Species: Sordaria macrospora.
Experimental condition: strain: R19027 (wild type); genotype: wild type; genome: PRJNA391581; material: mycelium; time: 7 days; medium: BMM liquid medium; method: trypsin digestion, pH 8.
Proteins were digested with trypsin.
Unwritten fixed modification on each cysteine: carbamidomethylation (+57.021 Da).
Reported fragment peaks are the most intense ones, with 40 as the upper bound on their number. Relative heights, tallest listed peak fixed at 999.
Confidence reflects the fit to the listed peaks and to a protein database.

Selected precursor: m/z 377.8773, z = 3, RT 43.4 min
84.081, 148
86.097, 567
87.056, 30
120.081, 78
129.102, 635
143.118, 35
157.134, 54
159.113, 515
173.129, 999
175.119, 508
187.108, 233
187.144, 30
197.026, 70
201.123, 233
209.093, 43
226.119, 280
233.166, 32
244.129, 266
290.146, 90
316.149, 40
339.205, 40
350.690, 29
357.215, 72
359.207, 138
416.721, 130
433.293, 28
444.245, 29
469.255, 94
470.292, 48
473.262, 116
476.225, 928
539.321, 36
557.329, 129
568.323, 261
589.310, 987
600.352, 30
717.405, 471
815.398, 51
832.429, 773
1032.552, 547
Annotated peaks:
y1 +R: 175.119
y2 +D: 290.146
y3 +W: 476.225
y4 +I: 589.310
y5 +K: 717.405
y5²⁺: 359.207
y6 +D: 832.429
y6²⁺: 416.721
y7²⁺ +L: 473.262
y8 +S: 1032.552
b2 +VS: 187.108
y5-NH3²⁺: 350.690
y6-NH3: 815.398
a2: 159.113
internal-SL-CO: 173.129
internal-SL: 201.123
internal-DK: 244.129
internal-SLD: 316.149
internal-LDK: 357.215
internal-SLDK: 444.245
Imm-K-NH3: 84.081
Imm-L/I: 86.097
Top candidate: VSLDKIWDR
Probability correct: 99%
Molecular formula: C51H82N14O15 | Calculated mass: 1130.6084 Da | Error: +1.5 ppm | Matched intensity: 80% | Cleavages seen: 8 of 8 | Residues whose order the peaks leave open: none